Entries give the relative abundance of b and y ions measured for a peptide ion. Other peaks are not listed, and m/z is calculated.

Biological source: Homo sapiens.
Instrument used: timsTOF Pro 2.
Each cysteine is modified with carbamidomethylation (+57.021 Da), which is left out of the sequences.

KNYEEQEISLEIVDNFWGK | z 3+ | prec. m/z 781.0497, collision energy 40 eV
m/z 243.145; I 35.3; label b2
m/z 390.214; I 40.3; label y3
m/z 406.208; I 40.8; label b3
m/z 461.201; I 52.7; label b7 2+
m/z 489.756; I 50.2; label y8 2+
m/z 535.251; I 33.8; label b4
m/z 537.282; I 38.8; label y4
m/z 554.277; I 77.6; label y9 2+
m/z 561.259; I 68.2; label b9 2+
m/z 610.819; I 37.8; label y10 2+
m/z 651.325; I 17.9; label y5
m/z 664.294; I 33.3; label b5
m/z 682.322; I 41.8; label b11 2+
m/z 738.864; I 9.9; label b12 2+
m/z 766.352; I 43.3; label y6
m/z 775.398; I 24.9; label y13 2+
m/z 792.352; I 44.3; label b6
m/z 865.420; I 100.0; label y7
m/z 921.395; I 43.3; label b7
m/z 978.504; I 30.8; label y8
m/z 1034.479; I 5.5; label b8
m/z 1107.547; I 46.3; label y9
m/z 1121.511; I 29.3; label b9
m/z 1220.631; I 22.9; label y10
m/z 1234.595; I 34.8; label b10
m/z 1307.663; I 33.3; label y11
m/z 1363.638; I 18.9; label b11

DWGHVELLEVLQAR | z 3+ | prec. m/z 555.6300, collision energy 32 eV
m/z 374.215; I 74.2; label y3
m/z 487.299; I 59.9; label y4
m/z 586.367; I 63.6; label y5
m/z 715.410; I 28.8; label y6
m/z 724.305; I 25.8; label b6
m/z 837.389; I 100.0; label b7
m/z 950.473; I 43.9; label b8
m/z 1178.584; I 56.8; label b10

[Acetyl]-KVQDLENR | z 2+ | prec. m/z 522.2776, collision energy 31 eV
m/z 418.204; I 39.8; label y3
m/z 513.267; I 80.7; label b4
m/z 531.289; I 54.8; label y4
m/z 626.351; I 37.6; label b5
m/z 646.315; I 73.1; label y5
m/z 774.374; I 100.0; label y6
m/z 869.436; I 66.7; label b7